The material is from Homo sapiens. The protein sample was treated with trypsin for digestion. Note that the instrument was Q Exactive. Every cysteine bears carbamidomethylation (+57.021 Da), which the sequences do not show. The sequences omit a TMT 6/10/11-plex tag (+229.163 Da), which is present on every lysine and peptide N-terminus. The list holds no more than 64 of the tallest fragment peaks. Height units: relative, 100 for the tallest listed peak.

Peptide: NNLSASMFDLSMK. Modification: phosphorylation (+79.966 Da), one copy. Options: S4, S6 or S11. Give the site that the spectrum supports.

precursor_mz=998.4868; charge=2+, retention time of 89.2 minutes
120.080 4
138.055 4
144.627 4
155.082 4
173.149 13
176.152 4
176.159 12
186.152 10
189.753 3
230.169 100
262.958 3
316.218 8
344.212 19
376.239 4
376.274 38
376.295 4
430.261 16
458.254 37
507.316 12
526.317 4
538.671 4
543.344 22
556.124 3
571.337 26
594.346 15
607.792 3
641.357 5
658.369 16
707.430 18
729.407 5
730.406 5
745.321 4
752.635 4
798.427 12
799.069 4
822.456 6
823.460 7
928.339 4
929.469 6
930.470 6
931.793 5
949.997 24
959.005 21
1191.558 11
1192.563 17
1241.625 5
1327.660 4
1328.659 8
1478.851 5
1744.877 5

Compatible with b4 at 658.369 and b5 at 729.407: S6. Not compatible: S4. Localization to S6 is in line with y3 at 594.346, y4 at 707.430 and y5 at 822.456; localization to S11 is not. S6 is the site: NNLSAS[Phospho]MFDLSMK.

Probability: 0.99
Matched peaks: y1 +K 376.274, y2 +M 507.316, y3 +S 594.346, y4 +L 707.430, y5 +D 822.456, b1 +N 344.212, b2 +N 458.254, b3 +L 571.337, b4 +S 658.369, b5 +A 729.407, y10-H3PO4 1327.660, b6-H3PO4 798.427, b7-H3PO4 929.469, b9-H3PO4 1191.558, a1 316.218, a2 430.261, a3 543.344, F immonium 120.080, intact tag 230.169, b7-H3PO4+i 930.470